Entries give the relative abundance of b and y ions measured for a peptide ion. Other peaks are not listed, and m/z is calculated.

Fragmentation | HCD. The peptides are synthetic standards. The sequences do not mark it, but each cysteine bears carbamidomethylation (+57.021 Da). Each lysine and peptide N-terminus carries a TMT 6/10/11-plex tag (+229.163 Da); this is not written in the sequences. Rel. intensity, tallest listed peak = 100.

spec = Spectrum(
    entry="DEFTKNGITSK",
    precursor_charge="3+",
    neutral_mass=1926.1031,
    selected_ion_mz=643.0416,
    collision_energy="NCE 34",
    mass=np.array([345.197,564.355,376.276,474.240,625.843,682.385,734.461,791.964,463.308,597.332,727.443,848.504]),
    I=np.array([100.00,100.00,66.65,66.65,66.65,66.65,66.65,66.65,33.33,33.33,33.33,33.33]),
    ann=["b1","y3","y1","b2","b7++","b8++","y5","y10++","y2","b6++","y9++","y6"]
)

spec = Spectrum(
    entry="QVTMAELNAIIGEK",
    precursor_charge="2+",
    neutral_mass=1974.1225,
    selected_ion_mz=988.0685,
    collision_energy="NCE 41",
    mass=np.array([358.229,562.340,558.345,889.465,457.297,376.276,689.385,760.422,675.424,1116.592,1002.549,505.318,1187.629,788.508,859.545,973.588,1086.672,1300.713,1286.752,1215.715]),
    I=np.array([100.00,50.00,49.00,47.00,46.00,39.99,34.01,33.01,29.00,17.00,14.00,12.00,12.00,10.00,7.00,6.00,4.00,3.00,2.00,1.00]),
    ann=["b1","y3","b3","b6","b2","y1","b4","b5","y4","b8","b7","y2","b9","y5","y6","y7","y8","b10","y10","y9"]
)

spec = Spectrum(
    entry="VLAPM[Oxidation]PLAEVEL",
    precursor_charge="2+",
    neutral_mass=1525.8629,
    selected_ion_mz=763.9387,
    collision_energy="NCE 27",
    mass=np.array([757.448,513.360,1038.622,1167.665,967.585,1266.733,261.145,770.429,360.213,489.255,442.323,560.293,1014.518,132.102,329.239]),
    I=np.array([100.00,23.65,21.50,20.42,19.36,11.82,8.60,7.53,6.45,4.30,3.23,3.23,3.23,2.15,2.15]),
    ann=["b5","b3","b8","b9","b7","b10","y2","y7","y3","y4","b2","y5","y9","y1","b1"]
)

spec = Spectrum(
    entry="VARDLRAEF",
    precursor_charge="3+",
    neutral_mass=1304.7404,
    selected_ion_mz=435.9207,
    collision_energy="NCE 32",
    mass=np.array([166.086,336.206,635.351,329.239,750.378,278.692,400.276,489.262,392.748,522.267,784.488,671.404]),
    I=np.array([100.00,100.00,92.48,47.51,37.50,33.74,33.74,25.00,21.25,18.75,8.75,5.00]),
    ann=["y1","b4++","y5","b1","y6","b3++","b2","y8++","b5++","y4","b5","b4"]
)

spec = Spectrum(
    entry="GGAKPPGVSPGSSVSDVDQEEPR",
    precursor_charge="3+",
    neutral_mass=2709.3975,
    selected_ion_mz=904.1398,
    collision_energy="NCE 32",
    mass=np.array([605.371,272.172,561.855,658.315,772.508,386.758,872.411,920.004,512.321,1027.052,1501.677,1074.470,769.441,1209.736,818.975,969.956,1588.708,751.342,1122.703,1220.124,401.214,725.925,1260.570,682.409,773.342,987.438,1404.624,1173.538,175.119,415.250,435.284,862.491,794.858,1155.603,1938.904,1023.635,1347.602,287.192,530.257,1091.081,1148.585,1212.614,344.213,653.898,1687.777,1744.798,1841.851]),
    I=np.array([100.00,79.00,71.00,64.99,47.00,41.99,39.99,37.99,37.01,33.01,33.01,28.00,23.00,18.99,18.01,18.01,18.01,17.00,17.00,16.00,14.00,13.00,11.00,10.00,10.00,9.00,9.00,8.00,7.00,7.00,7.00,7.00,6.00,6.00,6.00,5.00,5.00,3.00,3.00,3.00,3.00,3.00,2.00,2.00,2.00,2.00,2.00]),
    ann=["b9++","y2","b8++","y5","b4","b4++","y7","b16++","b7++","b18++","y14","y9","b13++","b9","b14++","y19++","y15","y14++","b8","b21++","y3","b12++","y11","b11++","y6","y8","y13","y10","y1","b3","b5++","b15++","y15++","b20++","y19","b7","y12","b1","y4","b19++","y20++","y22++","b2","b10++","y16","y17","y18"]
)

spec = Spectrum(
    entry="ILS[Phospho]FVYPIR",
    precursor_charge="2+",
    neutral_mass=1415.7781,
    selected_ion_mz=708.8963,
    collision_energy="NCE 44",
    mass=np.array([175.119,343.254,385.256,548.319,456.338,794.456,647.388,288.203,869.474]),
    I=np.array([100.00,77.00,43.99,26.00,25.00,12.00,10.00,3.00,3.00]),
    ann=["y1","b1","y3","y4","b2","y6","y5","y2","b5"]
)

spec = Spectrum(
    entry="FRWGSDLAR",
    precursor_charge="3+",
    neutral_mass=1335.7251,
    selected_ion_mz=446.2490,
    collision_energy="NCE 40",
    mass=np.array([489.753,175.119,359.240,618.321,804.400,246.156,377.239,474.267,267.173,561.299,480.754,978.500,432.240,546.295,581.814,388.724,533.340]),
    I=np.array([100.00,70.02,52.98,30.00,18.99,15.00,15.00,14.00,13.00,13.00,6.00,6.00,5.00,5.00,3.00,2.00,2.00]),
    ann=["b6++","y1","y3","y6","y7","y2","b1","y4","b2++","y5","y8++","b6","b5++","b7++","b8++","b4++","b2"]
)